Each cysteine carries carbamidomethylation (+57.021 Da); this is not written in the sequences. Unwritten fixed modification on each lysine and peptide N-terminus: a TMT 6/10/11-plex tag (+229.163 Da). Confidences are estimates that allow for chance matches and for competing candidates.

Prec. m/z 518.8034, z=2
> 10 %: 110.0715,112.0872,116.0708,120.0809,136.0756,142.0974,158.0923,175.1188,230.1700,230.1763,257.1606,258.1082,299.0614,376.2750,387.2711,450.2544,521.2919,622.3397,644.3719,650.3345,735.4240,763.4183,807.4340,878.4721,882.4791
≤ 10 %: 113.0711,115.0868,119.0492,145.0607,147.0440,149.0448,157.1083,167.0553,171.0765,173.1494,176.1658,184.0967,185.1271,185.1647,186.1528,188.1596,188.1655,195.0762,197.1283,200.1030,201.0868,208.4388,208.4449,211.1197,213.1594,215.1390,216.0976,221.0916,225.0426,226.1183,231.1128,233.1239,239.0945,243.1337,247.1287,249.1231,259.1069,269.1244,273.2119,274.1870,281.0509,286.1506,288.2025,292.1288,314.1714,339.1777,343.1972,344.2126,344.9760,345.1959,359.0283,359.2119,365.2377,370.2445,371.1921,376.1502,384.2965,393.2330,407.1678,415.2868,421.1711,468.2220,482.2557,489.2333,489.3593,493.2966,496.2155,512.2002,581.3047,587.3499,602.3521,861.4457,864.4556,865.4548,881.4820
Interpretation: YGAEIVR
Certainty: confident
Alternatives: none
Mods: only the fixed ones | Elemental formula: C44[13C]4H78N11[15N]O13 | Monoisotopic mass: 1035.5916 Da | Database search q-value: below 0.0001 | Protein's organism: Homo sapiens | Precursor neutral mass: 1035.592 Da | Order not shown by the fragments: none
Identified fragments: [(175.1188, "y1"), (274.1870, "y2"), (387.2711, "y3"), (587.3499, "y5"), (644.3719, "y6"), (393.2330, "b1"), (450.2544, "b2"), (521.2919, "b3"), (650.3345, "b4"), (763.4183, "b5"), (157.1083, "y1-H2O"), (158.0923, "y1-NH3"), (257.1606, "y2-NH3"), (370.2445, "y3-NH3"), (365.2377, "a1"), (493.2966, "a3"), (622.3397, "a4"), (735.4240, "a5"), (258.1082, "internal GAE"), (314.1714, "internal AEI"), (371.1921, "internal GAEI"), (112.0872, "Imm-R-NH3"), (136.0756, "Imm-Y"), (230.1700, "intact tag")]

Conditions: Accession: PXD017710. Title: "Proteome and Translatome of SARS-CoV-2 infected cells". Sampled organism(s): Homo sapiens. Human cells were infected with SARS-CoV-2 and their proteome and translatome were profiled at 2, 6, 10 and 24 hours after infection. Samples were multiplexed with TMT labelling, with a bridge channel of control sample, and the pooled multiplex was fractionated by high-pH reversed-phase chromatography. Recorded for this sample: run type: fraction series; material: cells; fraction: 2. The protein sample was treated with trypsin for digestion. Mass spectrometer Q Exactive HF, fragmentation HCD.